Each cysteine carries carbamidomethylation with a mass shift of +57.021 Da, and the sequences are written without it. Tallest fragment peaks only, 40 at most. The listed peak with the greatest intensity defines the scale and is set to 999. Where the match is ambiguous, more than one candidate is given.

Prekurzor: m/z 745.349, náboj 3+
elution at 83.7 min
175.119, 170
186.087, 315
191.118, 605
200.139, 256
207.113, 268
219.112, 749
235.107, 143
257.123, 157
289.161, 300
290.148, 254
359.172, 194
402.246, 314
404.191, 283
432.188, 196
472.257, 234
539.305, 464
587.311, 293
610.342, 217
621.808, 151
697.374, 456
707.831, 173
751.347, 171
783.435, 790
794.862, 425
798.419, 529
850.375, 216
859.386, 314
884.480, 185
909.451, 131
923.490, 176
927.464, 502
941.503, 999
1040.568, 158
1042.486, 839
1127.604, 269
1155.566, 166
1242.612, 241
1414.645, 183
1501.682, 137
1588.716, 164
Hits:
#1 FAANIESSGDSLDETSAHLNR (almost certain)
Calculated monoisotopic mass: 2233.0247 Da
Explained intensity: 67%
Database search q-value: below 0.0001
Source protein: Methyl-accepting transducer domain-containing protein (B9G79_17005, A0A1Z3NCH8)
Position in protein: 216-236
Order not shown by the fragments: F1-A2, G9-D10
Matched peaks: 1042.486 (y9+); 219.112 (b2+); 191.118 (a2+); 798.419 (y7+); 927.464 (y8+); 539.305 (y4+); 697.374 (y6+); 794.862 (y15++); 186.087 (internal AN); 402.246 (y3+); 859.386 (y16++); 289.161 (y2+); 404.191 (b4+); 290.148 (b3+); 1242.612 (y11+); 610.342 (y5+); 850.375 (y16-H2O++); 1414.645 (y13+); 707.831 (y13++); 751.347 (y14++); 175.119 (y1+); 1155.566 (y10+); 1588.716 (y15+); 257.123 (internal AAN); 621.808 (y11++); 1501.682 (y14+); 909.451 (y8-H2O+)

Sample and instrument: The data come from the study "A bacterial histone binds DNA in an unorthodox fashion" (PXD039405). Experimental condition: organism: Bdellovibrio bacteriovorus; material: cells; extract: whole cell extract; method: Q Exactive, HCD, 120 min gradient. The proteins were cleaved with trypsin. The method of fragmentation was HCD.